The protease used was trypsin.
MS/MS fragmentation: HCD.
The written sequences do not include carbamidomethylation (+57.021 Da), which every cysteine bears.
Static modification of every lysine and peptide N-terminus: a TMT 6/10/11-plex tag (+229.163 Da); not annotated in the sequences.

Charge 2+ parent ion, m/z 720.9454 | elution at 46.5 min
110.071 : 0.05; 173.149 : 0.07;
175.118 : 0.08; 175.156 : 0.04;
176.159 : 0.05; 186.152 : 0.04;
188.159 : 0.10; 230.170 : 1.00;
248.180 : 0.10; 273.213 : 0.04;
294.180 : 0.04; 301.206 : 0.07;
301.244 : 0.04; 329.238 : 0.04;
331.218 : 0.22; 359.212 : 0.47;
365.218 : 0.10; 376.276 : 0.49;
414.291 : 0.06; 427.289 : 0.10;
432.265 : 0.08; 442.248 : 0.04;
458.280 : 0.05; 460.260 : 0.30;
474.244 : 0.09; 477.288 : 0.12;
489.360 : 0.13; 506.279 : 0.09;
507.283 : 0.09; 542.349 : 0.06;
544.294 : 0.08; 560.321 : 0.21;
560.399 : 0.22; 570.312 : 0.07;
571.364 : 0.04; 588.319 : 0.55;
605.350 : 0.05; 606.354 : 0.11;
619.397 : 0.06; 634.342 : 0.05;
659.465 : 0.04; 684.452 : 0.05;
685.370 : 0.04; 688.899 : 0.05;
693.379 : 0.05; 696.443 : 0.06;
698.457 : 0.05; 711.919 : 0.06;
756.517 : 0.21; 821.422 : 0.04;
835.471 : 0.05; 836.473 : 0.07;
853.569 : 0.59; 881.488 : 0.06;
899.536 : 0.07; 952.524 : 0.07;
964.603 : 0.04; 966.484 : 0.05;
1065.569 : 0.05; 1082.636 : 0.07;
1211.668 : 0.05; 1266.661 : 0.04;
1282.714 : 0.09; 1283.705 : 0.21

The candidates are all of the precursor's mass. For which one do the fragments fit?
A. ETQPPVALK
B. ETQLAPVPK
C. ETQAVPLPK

A (ETQPPVALK). Match counts for b and y ions: 13 for A, 6 for B and 6 for C.

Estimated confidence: 99%
Ion assignments: y1 +K 376.276, y2 +L 489.360, y3 +A 560.399, y4 +V 659.465, y5 +P 756.517, y6 +P 853.569, y6^2 427.289, b1 +E 359.212, b2 +T 460.260, b3 +Q 588.319, b4 +P 685.370, b6 +PV 881.488, b7 +A 952.524, y7-17 964.603, b2-18 442.248, b3-18 570.312, a1 331.218, a2 432.265, a3 560.321, internal PPV 294.180, internal PPVA 365.218, intact tag 230.170